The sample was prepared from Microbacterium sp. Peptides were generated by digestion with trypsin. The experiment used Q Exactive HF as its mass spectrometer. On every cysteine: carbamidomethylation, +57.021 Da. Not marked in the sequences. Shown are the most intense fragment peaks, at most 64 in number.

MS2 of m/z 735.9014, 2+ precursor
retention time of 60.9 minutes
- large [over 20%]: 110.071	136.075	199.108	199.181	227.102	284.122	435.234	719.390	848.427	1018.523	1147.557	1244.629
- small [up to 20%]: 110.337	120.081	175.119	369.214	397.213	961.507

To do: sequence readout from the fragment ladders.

The uncharged mass of the precursor at m/z 735.9014 (2+) is 1469.788 Da.

Stepping through the y ions from the C-terminus, beginning from water plus a proton (19.018):
y1 175.119: +156.101 = R
y3 435.234: +260.115 = a mass that would fit L/I + M(+15.99), or P + Y
y? 719.390: +284.156 = a mass that would fit Q + R
y? 848.427: +129.037 = E
y? 961.507: +113.080 = L/I
y? 1018.523: +57.016 = G
y? 1147.557: +129.034 = E
y? 1244.629: +97.072 = P
MH+ exceeds the last y ion by 226.17, corresponding to maybe L/I + L/I

That gives [gap 226.17]PEGLE[gap 284.156][gap 260.115]R; these steps do not settle the rest. L = Leu or Ile.

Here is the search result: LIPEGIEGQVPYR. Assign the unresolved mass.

226.17 = LI (calculated 226.168)
284.156 = GQV (calculated 284.148)
260.115 = PY (calculated 260.116)
Calculated mass 1469.788 Da; observed 1469.788 Da.

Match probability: 0.99
Fragment annotation:
1018.523 y9
1244.629 y11
199.108 internal-PE-CO
848.427 y7
227.102 internal-PE
199.181 a2
136.075 Imm-Y
719.390 y6
284.122 internal-PEG
435.234 y3
1147.557 y10
961.507 y8
175.119 y1